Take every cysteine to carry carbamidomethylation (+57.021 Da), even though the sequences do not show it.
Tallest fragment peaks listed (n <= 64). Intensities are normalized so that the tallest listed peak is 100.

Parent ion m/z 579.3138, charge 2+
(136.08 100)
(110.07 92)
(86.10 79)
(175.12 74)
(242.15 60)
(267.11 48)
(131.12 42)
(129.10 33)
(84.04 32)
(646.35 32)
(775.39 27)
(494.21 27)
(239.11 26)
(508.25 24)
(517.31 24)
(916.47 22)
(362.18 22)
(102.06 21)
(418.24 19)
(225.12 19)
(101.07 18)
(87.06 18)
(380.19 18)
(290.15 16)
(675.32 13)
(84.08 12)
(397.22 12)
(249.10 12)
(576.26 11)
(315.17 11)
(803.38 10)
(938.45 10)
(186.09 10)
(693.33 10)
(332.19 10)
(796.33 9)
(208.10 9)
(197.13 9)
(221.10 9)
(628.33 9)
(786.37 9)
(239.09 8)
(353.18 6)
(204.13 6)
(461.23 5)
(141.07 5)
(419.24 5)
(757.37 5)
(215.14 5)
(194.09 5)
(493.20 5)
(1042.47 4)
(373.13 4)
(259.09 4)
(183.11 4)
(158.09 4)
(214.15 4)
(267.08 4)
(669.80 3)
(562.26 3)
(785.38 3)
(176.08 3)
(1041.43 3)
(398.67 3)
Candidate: LQIQVDEQGK
ID confidence: high, 99%
Mods: none
Chemical formula: C49H84N14O18
Theoretical neutral mass: 1156.6088 Da
Matched intensity: 33%
Protein's organism: Felis catus
Stretches of unproven order: L1-Q2, G9-K10
Annotation:
- E-H2O immonium, 84.04
- K-NH3 immonium, 84.08
- L/I immonium, 86.10
- Q immonium, 101.07
- E immonium, 102.06
- y1-H2O, 129.10
- y2, 204.13
- a2, 214.15
- b2-NH3, 225.12
- b2, 242.15
- y3-NH3, 315.17
- y3, 332.19
- internal DEQ, 373.13
- y4, 461.23
- y5, 576.26
- y6, 675.32
- y7-H2O, 785.38
- y7-NH3, 786.37
- y7, 803.38
- y8, 916.47

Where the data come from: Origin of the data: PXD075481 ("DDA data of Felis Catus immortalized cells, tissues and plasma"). The sample was obtained from Felis catus. Conditions of this sample: material: brain tissue; health: healthy. Proteins were digested with trypsin. The measurements used Q Exactive HF as the mass spectrometer and HCD for fragmentation.